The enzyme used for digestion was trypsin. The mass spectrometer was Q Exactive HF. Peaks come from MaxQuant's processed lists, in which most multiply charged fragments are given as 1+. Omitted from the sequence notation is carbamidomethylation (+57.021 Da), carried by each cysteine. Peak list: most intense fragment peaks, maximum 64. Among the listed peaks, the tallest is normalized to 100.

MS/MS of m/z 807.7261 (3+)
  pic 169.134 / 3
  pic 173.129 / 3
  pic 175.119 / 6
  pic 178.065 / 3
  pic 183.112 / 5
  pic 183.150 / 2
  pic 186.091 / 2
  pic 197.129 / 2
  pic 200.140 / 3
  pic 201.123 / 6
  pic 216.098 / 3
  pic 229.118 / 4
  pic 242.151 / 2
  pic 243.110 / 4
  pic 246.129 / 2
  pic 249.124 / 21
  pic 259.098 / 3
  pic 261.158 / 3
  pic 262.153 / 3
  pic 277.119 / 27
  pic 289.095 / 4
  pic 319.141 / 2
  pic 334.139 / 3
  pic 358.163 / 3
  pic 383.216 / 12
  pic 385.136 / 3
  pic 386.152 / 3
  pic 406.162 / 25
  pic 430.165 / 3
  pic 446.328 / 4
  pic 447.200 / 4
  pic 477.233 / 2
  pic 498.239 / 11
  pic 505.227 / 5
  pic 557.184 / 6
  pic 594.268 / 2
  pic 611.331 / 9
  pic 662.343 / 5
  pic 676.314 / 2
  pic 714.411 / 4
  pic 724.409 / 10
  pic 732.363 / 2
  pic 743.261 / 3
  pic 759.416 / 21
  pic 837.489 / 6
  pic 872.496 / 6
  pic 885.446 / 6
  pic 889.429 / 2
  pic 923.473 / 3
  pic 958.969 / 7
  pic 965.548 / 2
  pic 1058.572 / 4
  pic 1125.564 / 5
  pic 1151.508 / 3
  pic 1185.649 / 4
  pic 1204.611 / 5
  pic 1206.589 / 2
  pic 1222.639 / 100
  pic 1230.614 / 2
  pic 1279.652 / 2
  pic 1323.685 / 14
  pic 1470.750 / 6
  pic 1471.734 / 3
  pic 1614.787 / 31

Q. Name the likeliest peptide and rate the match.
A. FEEVFGNQFTPCQLLLDHAR
P(correct): 99%

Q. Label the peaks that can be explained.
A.
| m/z | ion |
|---|---|
| 175.119 | y1 +R |
| 383.216 | y3 +HA |
| 498.239 | y4 +D |
| 611.331 | y5 +L |
| 724.409 | y6 +L |
| 837.489 | y7 +L |
| 965.548 | y8 +Q |
| 1125.564 | y9 +C |
| 1222.639 | y10 +P |
| 1323.685 | y11 +T |
| 662.343 | y11^2+ |
| 1470.750 | y12 +F |
| 885.446 | y15^2+ +GNQ |
| 958.969 | y16^2+ +F |
| 277.119 | b2 +FE |
| 406.162 | b3 +E |
| 505.227 | b4 +V |
| 1204.611 | y10-H2O |
| 249.124 | a2 |
| 477.233 | a4 |
| 201.123 | int EV-CO |
| 229.118 | int EV |
| 242.151 | int QL |
| 243.110 | int NQ |
| 289.095 | int CQ |
| 319.141 | int FGN |
| 358.163 | int EEV |
| 447.200 | int FGNQ |

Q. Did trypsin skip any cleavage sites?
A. No site was missed.